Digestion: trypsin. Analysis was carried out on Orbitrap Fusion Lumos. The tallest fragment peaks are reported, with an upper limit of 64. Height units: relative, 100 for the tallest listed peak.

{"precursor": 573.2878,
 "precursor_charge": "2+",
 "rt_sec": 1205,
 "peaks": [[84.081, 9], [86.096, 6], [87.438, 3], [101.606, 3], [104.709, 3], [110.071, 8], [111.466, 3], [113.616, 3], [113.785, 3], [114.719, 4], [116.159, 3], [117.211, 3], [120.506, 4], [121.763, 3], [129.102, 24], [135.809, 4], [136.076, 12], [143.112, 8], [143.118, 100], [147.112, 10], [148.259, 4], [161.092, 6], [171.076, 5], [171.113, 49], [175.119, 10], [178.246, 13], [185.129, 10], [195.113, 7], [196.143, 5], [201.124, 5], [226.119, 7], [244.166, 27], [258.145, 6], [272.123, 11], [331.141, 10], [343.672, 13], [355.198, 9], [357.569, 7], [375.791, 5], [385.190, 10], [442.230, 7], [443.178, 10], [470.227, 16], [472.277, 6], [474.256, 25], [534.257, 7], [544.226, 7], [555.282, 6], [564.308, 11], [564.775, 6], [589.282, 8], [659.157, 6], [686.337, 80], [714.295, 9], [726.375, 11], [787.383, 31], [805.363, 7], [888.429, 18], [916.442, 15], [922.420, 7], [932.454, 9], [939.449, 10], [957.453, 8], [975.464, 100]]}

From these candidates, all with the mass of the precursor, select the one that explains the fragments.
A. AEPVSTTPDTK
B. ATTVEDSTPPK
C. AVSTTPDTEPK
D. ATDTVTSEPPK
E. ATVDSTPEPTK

The answer is AVSTTPDTEPK, option C.

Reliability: 0.99
Annotation: 143.118 [a2], 975.464 [y9], 686.337 [y6], 171.113 [b2], 787.383 [y7], 244.166 [y2], 474.256 [y4], 129.102 [y1-H2O], 888.429 [y8], 343.672 [y6^2], 147.112 [y1], 385.190 [y7-H2O^2], 443.178 [internal PDTE], 355.198 [y3-H2O], 84.081 [imm. K-NH3], 589.282 [y5], 957.453 [y9-H2O], 442.230 [b5-H2O], 564.775 [prec-NH3^2], 258.145 [b3]